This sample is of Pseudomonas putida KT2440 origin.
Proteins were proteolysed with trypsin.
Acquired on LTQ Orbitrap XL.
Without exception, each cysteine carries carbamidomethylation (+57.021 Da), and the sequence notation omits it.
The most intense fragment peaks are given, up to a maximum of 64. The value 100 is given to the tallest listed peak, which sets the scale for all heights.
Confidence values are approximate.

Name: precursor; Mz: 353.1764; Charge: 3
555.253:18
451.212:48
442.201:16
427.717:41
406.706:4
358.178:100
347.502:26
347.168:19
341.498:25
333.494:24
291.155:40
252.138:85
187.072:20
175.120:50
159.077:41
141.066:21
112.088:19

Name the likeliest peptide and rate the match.
  GERPDRGDR: confident

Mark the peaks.
112.088 imm(R-NH3)
159.077 a2
175.120 y1
187.072 b2
252.138 y4^2
291.155 y7^3
347.168 y3
347.502 parent-NH3^3
358.178 y6^2
427.717 y7-NH3^2
442.201 b8^2
555.253 b5